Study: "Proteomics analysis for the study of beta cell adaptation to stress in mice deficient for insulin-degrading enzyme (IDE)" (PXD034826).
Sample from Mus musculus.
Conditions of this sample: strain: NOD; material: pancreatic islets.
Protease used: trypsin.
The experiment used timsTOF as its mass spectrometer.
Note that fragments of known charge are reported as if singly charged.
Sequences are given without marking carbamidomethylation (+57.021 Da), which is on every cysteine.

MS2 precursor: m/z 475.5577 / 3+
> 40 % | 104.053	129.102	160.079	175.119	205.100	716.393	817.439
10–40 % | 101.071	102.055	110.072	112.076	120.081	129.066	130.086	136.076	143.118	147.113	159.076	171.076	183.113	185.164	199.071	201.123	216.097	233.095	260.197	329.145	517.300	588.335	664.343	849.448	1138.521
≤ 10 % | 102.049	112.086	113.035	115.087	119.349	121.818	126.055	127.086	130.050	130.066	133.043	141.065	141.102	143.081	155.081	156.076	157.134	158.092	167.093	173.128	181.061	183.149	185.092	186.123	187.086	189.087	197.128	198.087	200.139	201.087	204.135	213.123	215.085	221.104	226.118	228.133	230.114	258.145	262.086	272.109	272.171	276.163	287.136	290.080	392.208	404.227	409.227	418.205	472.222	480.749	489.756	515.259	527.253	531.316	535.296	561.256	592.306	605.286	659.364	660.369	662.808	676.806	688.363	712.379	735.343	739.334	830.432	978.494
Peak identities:
| m/z | ion |
|---|---|
| 102.055 | immonium E |
| 112.086 | immonium R-NH3 |
| 120.081 | immonium F |
| 133.043 | immonium C(cam) |
| 158.092 | y(1)-NH3 |
| 175.119 | y(1) |
| 198.087 | b(2)-H2O |
| 199.071 | b(2)-NH3 |
| 216.097 | b(2) |
| 287.136 | b(3) |
| 404.227 | y(3)-NH3 |
| 480.749 | y(8)-H2O++ |
| 489.756 | y(8)++ |
| 535.296 | y(4) |
| 561.256 | y(9)-NH3++ |
| 605.286 | y(10)++ |
| 664.343 | y(5) |
| 849.448 | y(7) |
| 978.494 | y(8) |
| 1138.521 | y(9) |
Peptide: TNACEGKENFVR, high, 99%
PTMs: only the fixed ones
Calculated mass: 1423.6514 Da
Matched intensity: 19%
Backbone bonds with an ion: 7 of 11
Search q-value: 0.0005
Protein match: Neuroendocrine convertase 2 (Pcsk2, P21661)
Species: Mus musculus